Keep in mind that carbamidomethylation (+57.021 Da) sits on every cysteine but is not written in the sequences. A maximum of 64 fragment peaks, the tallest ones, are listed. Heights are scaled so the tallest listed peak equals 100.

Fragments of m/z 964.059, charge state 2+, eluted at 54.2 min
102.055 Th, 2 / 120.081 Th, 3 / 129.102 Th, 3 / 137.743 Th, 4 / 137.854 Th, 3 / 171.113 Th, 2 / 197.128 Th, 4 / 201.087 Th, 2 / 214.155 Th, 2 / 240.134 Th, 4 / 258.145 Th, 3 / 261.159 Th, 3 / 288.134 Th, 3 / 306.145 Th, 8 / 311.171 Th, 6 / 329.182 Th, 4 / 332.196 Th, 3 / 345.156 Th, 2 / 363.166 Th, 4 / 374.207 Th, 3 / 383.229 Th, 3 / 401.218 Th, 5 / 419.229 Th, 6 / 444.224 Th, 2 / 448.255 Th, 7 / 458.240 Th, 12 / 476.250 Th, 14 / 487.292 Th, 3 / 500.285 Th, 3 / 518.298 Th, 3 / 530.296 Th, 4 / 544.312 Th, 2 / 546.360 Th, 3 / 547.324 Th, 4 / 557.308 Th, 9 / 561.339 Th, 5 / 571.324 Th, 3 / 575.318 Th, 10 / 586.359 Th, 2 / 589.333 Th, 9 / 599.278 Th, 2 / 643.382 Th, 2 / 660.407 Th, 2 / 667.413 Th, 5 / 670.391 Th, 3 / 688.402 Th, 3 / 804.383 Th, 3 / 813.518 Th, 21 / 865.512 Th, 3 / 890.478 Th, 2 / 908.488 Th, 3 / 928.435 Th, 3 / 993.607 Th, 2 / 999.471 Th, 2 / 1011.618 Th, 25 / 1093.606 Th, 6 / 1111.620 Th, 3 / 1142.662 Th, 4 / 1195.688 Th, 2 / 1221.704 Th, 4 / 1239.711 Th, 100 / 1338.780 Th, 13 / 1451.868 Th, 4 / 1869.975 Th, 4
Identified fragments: Imm-F at 120.081; y1-H2O at 129.102; b2 at 171.113; internal VP at 197.128; b3-H2O at 240.134; b3 at 258.145; internal FL at 261.159; internal SAF-H2O at 288.134; internal SAF at 306.145; b4-H2O at 311.171; b4 at 329.182; internal AFL at 332.196; internal ISAF at 419.229; a5 at 448.255; b5-H2O at 458.240; b5 at 476.250; y5 at 546.360; a6 at 561.339; b6-H2O at 571.324; b6 at 589.333; a7 at 660.407; b7-H2O at 670.391; b7 at 688.402; y8 at 813.518; y10-H2O at 993.607; y10 at 1011.618; y11 at 1142.662; y12-H2O at 1221.704; y12 at 1239.711; y13 at 1338.780; y14 at 1451.868
What it could be:
  GISAFLVPMPTPGLTLGKK (0.99)
PTMs: none
Formula: C90H151N21O23S
Calculated monoisotopic mass: 1926.1012 Da
Backbone bonds with an ion: 10 of 18
Source protein: Short-chain specific acyl-CoA dehydrogenase, mitochondrial (ACADS, P16219)
Species: Homo sapiens
Neutral mass: 1926.103 Da
Order not fixed by the main ion series: G1-I2, P10-T11, P12-L14, T15-K19

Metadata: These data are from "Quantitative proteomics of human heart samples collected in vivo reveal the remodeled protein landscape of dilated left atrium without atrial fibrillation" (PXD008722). Source organism: Homo sapiens. Sample details: material: right atrium biopsy; clinical group: mitral valve regurgitation; fraction: 7. Protease used: trypsin. MS2 spectra: HCD, acquired on Q Exactive.